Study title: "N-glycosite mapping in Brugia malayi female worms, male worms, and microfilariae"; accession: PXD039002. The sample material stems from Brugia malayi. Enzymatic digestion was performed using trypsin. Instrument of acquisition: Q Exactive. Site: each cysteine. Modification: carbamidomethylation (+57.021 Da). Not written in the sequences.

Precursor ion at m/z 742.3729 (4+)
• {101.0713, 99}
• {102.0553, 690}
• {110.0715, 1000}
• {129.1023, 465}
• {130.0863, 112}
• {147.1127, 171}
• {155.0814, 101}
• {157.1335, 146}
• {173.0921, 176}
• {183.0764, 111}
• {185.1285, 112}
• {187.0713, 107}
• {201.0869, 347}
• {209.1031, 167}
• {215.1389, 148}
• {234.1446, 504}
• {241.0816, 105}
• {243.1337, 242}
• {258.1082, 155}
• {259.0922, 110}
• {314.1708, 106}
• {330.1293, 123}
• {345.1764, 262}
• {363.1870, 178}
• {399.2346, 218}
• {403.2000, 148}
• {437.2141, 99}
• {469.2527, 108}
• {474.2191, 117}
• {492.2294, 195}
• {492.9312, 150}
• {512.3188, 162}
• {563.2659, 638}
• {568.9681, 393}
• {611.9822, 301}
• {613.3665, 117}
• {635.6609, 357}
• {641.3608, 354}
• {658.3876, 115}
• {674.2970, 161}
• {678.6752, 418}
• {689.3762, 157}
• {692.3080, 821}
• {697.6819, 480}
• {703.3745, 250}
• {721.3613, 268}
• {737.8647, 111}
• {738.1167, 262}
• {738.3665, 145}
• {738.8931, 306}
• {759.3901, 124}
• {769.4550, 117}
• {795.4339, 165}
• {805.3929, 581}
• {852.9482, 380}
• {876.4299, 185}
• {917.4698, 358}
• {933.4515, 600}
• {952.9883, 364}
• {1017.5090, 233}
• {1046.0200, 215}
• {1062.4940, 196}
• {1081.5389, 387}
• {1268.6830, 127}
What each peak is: 147.1127 [y(1)]; 234.1446 [y(2)]; 363.1870 [y(3)]; 492.2294 [y(4)]; 563.2659 [y(5)]; 692.3080 [y(6)]; 805.3929 [y(7)]; 403.2000 [y(7)^2+]; 876.4299 [y(8)]; 933.4515 [y(9)]; 1062.4940 [y(10)]; 399.2346 [b(3)]; 512.3188 [b(4)]; 641.3608 [b(5)]; 769.4550 [b(6)]; 1268.6830 [b(10)]; 703.3745 [b(11)^2+]; 469.2527 [b(11)^3+]; 738.8931 [b(12)^2+]; 492.9312 [b(12)^3+]; 795.4339 [b(13)^2+]; 852.9482 [b(14)^2+]; 568.9681 [b(14)^3+]; 917.4698 [b(15)^2+]; 611.9822 [b(15)^3+]; 952.9883 [b(16)^2+]; 635.6609 [b(16)^3+]; 1017.5090 [b(17)^2+]; 678.6752 [b(17)^3+]; 1046.0200 [b(18)^2+]; 697.6819 [b(18)^3+]; 1081.5389 [b(19)^2+]; 721.3613 [b(19)^3+]; 129.1023 [y(1)-H2O]; 130.0863 [y(1)-NH3]; 345.1764 [y(3)-H2O]; 173.0921 [y(3)-H2O^2+]; 474.2191 [y(4)-H2O]; 674.2970 [y(6)-H2O]; 613.3665 [a(5)]; 737.8647 [p-H2O^4+]; 738.1167 [p-NH3^4+]; 157.1335 [int(AL-CO)]; 183.0764 [int(EA-H2O)]; 185.1285 [int(AL)]; 187.0713 [int(EG)]; 201.0869 [int(EA)]; 209.1031 [int(HA)]; 215.1389 [int(LE-CO)]; 241.0816 [int(EE-H2O)]; 243.1337 [int(LE)]; 258.1082 [int(AEG)]; 259.0922 [int(EE)]; 314.1708 [int(ALE)]; 330.1293 [int(EAE)]; 437.2141 [int(HALD)]; 101.0713 [Imm-Q]; 102.0553 [Imm-E]; 110.0715 [Imm-H]; 738.3665 [p-NH3^4+ isotope]
Likeliest peptide: RLEIEKEELQHALDEAEGALEAEESK
Conf.: 99%
Chemical formula: C125H204N34O49
Calculated mass: 2965.4516 Da
Share of listed intensity explained: 97%
Bond coverage: 20 of 25
Order not shown by the fragments: R1-E3, E7-Q10